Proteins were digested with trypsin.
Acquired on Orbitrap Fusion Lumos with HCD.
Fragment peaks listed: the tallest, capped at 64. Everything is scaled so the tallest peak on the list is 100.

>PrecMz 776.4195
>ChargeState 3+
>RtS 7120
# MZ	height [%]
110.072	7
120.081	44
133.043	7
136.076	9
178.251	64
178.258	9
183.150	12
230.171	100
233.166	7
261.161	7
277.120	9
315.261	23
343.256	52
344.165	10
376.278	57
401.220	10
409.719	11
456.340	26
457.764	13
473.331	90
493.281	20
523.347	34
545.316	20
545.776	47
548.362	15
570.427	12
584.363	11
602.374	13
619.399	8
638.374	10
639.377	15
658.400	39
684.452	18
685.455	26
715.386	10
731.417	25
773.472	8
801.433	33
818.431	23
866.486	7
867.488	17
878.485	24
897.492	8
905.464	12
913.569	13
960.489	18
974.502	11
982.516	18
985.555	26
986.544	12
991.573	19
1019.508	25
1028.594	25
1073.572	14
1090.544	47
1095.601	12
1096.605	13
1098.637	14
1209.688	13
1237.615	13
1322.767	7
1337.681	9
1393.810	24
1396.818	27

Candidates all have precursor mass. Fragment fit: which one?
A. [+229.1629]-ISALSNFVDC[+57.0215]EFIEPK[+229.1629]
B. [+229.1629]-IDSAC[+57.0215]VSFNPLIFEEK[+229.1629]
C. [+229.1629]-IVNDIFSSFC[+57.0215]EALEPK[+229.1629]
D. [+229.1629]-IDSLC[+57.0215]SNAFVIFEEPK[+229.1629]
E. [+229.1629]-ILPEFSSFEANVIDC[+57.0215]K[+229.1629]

D. Matched fragment ions of the b and y series: 5 for A, 3 for B, 4 for C, 14 for D and 3 for E.

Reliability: very strong
Marked peaks: 230.171: tag ion, 473.331: y2, 376.278: y1, 343.256: b1, 1090.544: b8, 120.081: F immonium, 658.400: b4, 731.417: y4, 1019.508: b7, 878.485: y5, 818.431: b5, 315.261: a1, 545.316: b3, 991.573: y6, 602.374: y3, 1237.615: b9, 905.464: b6, 584.363: y3-H2O, 133.043: C(cam) immonium